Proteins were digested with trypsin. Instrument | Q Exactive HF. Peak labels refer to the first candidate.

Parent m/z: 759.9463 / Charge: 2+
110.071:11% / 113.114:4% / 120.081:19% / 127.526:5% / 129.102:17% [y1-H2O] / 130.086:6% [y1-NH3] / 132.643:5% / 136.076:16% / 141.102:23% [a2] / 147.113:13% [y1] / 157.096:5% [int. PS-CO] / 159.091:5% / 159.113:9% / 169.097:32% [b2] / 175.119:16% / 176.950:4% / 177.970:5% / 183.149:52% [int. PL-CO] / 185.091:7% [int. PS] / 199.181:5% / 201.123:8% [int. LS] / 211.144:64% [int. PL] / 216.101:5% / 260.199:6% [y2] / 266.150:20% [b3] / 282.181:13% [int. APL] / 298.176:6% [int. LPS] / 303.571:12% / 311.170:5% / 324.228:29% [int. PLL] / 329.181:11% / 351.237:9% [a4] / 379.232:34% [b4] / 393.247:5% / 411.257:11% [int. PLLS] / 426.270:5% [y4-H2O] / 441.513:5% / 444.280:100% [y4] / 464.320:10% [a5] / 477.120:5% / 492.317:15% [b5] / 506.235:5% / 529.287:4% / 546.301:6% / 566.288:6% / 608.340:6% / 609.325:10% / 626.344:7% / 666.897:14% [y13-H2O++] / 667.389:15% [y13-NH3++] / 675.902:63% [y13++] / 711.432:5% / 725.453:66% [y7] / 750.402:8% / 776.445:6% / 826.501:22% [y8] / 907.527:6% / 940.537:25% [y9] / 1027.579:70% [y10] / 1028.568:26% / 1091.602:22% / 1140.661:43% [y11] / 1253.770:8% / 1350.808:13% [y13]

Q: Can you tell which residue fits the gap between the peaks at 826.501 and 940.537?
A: The peaks are 114.036 apart, matching asparagine (N) with residue mass 114.043.

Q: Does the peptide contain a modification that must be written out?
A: None to report.

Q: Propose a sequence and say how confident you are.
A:
1. PAPLLSNTPALPSIK (99%)

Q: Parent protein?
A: Alpha-methylacyl-CoA racemase (AMACR, Q148I9), residues 326 to 340.

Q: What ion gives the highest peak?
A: m/z 444.280 corresponds to y4, i.e. the last 4 residues (PSIK), charge 1+.

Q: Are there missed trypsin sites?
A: Count: 0.

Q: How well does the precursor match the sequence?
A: The expected m/z is 759.9481, making the error -2.4 ppm.